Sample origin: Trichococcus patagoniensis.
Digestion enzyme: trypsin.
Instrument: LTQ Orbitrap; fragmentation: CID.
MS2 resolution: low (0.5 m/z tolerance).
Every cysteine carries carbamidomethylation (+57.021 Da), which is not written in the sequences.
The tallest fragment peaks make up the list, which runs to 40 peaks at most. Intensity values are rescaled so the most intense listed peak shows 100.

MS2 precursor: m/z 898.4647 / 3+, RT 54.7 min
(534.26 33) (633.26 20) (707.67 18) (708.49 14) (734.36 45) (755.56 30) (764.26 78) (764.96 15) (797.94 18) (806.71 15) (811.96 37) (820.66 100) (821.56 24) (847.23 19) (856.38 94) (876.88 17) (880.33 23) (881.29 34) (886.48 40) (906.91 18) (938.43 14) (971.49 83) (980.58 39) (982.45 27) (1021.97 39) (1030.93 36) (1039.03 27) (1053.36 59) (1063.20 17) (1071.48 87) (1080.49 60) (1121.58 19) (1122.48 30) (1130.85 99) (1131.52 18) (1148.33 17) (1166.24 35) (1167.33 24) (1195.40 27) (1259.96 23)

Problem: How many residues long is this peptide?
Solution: 24 residues in total.

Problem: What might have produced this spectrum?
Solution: TRGPLLDNGEVDM(ox)IIATFTVTEER (very likely)

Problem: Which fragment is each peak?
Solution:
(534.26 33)[y4] (633.26 20)[y5] (707.67 18)[b13++] (708.49 14)[?] (734.36 45)[y6] (755.56 30)[?] (764.26 78)[b14++] (764.96 15)[?] (797.94 18)[?] (806.71 15)[?] (811.96 37)[b15-H2O++ or y14-H2O++] (820.66 100)[y14++ or b15++] (821.56 24)[?] (847.23 19)[b16-H2O++] (856.38 94)[b16++] (876.88 17)[?] (880.33 23)[?] (881.29 34)[y7] (886.48 40)[?] (906.91 18)[b17++] (938.43 14)[?] (971.49 83)[?] (980.58 39)[b18++] (982.45 27)[y8] (1021.97 39)[?] (1030.93 36)[b19++] (1039.03 27)[?] (1053.36 59)[y9 or b10] (1063.20 17)[?] (1071.48 87)[?] (1080.49 60)[b20++] (1121.58 19)[?] (1122.48 30)[?] (1130.85 99)[b21++] (1131.52 18)[?] (1148.33 17)[?] (1166.24 35)[y10] (1167.33 24)[y10 isotope] (1195.40 27)[b22++] (1259.96 23)[b23++]

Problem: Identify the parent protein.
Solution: Amino acid ABC transporter substrate-binding protein (PAAT family) (C8U37_11425, A0A2T5IHG3), residues 106 to 129.

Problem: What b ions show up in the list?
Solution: b13, b14, b16, b17, b18, b19, b20, b21, b22 and b23.